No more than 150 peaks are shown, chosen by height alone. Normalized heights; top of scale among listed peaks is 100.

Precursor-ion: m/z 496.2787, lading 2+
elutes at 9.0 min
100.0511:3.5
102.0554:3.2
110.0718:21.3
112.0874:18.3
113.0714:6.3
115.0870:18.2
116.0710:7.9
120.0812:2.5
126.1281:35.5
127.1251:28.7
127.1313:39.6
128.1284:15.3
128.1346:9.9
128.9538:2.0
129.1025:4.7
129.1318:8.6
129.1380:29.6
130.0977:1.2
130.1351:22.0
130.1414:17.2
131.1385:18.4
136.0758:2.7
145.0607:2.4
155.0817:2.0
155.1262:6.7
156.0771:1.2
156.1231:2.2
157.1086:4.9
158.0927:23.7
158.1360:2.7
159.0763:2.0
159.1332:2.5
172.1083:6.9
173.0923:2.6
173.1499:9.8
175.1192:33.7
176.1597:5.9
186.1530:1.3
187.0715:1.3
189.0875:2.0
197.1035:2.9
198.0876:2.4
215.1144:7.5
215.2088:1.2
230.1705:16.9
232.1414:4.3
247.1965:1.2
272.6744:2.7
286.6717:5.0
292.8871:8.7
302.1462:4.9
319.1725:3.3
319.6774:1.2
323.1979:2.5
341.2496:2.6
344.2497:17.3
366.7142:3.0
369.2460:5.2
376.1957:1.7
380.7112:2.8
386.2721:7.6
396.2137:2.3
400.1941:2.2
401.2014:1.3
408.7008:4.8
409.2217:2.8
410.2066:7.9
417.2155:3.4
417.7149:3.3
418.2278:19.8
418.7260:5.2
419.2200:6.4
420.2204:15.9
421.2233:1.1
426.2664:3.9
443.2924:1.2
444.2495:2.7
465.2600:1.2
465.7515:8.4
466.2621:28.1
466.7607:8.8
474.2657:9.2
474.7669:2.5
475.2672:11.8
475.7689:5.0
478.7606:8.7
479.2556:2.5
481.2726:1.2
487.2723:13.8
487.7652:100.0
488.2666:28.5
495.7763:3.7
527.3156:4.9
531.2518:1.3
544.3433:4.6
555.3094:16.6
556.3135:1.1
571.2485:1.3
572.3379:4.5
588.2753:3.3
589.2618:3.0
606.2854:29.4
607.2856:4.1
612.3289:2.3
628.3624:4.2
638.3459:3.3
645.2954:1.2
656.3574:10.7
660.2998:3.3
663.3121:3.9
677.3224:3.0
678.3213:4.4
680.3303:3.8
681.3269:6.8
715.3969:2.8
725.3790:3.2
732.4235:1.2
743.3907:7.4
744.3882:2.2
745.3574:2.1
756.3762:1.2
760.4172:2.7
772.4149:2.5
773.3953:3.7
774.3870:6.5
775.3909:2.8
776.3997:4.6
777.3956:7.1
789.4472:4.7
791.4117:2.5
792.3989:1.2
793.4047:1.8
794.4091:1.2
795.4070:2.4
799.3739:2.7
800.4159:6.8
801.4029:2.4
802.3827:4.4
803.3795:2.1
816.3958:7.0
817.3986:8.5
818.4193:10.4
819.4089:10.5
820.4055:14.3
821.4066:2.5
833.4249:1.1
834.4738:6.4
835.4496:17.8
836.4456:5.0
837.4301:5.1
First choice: [+229.1629]-RGETSGR
Posterior probability: 99%
Modified residues: a TMT 6/10/11-plex tag on the N-terminus | Explained intensity: 54% | Backbone bonds with an ion: 6 of 6 | Organism: Mus musculus | Order taken from the database: none
Peak assignments: precursor-NH3(2+) 487.7652 | tag reporter 127.1313 | tag reporter 126.1281 | y1 175.1192 | tag reporter 129.1380 | y6 606.2854 | tag reporter 127.1251 | precursor-NH3(2+) M+1 488.2666 | y1-NH3 158.0927 | tag reporter 130.1351 | tag reporter 131.1385 | imm(R-NH3) 112.0874 | tag reporter 130.1414 | intact tag 230.1705 | b3-NH3 555.3094 | y4 420.2204 | tag reporter 128.1284 | precursor-H2O(2+) 487.2723 | b4-NH3 656.3574 | tag reporter 128.1346 | tag reporter 129.1318 | b1 386.2721 | y2-NH3 215.1144 | b5-NH3 743.3907 | b6-NH3 800.4159 | y3-NH3 302.1462 | y1-H2O 157.1086 | a3 544.3433 | b3 572.3379 | y2 232.1414 | y6 M+1 607.2856 | b2-NH3 426.2664 | y3 319.1725 | y6-H2O 588.2753 | imm(E) 102.0554 | y6-NH3 589.2618 | b5(2+) 380.7112 | b6(2+) 409.2217 | b5 760.4172 | b5-NH3 M+1 744.3882 | y5-H2O 531.2518 | b2 443.2924 | a5 732.4235 | b3-NH3 M+1 556.3135 | y4 M+1 421.2233

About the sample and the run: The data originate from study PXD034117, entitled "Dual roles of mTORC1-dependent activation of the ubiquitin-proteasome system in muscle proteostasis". Species: Mus musculus. Conditions of this sample: material: skeletal muscle. Proteolysis: trypsin. Mass spectrometer used: Q Exactive HF.